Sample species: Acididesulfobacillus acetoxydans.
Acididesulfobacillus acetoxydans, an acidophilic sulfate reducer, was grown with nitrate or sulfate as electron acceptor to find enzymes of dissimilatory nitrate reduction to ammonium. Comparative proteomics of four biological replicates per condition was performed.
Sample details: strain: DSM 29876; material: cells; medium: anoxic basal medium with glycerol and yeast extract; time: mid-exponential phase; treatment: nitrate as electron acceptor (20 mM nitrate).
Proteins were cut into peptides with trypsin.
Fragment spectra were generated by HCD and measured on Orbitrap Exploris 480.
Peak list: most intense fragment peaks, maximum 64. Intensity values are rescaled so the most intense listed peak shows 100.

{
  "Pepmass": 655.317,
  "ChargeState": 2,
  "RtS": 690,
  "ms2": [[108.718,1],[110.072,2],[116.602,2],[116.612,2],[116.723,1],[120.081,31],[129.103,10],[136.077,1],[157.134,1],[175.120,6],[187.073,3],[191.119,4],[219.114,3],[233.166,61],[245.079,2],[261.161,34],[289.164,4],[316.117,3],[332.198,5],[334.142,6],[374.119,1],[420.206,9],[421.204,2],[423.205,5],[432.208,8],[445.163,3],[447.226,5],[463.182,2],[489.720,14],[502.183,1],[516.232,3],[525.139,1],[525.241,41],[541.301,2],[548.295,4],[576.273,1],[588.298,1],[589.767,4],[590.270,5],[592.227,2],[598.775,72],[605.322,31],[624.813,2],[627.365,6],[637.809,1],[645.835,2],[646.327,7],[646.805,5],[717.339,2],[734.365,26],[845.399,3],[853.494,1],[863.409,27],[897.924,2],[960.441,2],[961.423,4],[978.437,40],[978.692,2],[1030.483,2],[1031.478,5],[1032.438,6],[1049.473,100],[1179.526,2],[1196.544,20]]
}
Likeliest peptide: IFADEEGKMNR
Conf.: almost certain
Modified residues: none
Molecular formula: C55H88N16O19S
Interpreted peaks:
175.120  y_1
289.164  y_2
420.206  y_3
548.295  y_4
605.322  y_5
734.365  y_6
863.409  y_7
432.208  y_7^2+
978.437  y_8
489.720  y_8^2+
1049.473  y_9
525.241  y_9^2+
1196.544  y_10
598.775  y_10^2+
261.161  b_2
332.198  b_3
447.226  b_4
576.273  b_5
588.298  y_5-NH3
717.339  y_6-NH3
845.399  y_7-H2O
423.205  y_7-H2O^2+
1032.438  y_9-NH3
516.232  y_9-H2O^2+
1179.526  y_10-NH3
589.767  y_10-H2O^2+
233.166  a_2
646.805  prec-NH3^2+
187.073  internal AD
191.119  internal FA-CO
219.114  internal FA
245.079  internal DE
316.117  internal ADE
334.142  internal FAD
374.119  internal DEE
445.163  internal ADEE
463.182  internal FADE
120.081  F immonium
590.270  y_10-H2O^2+ isotope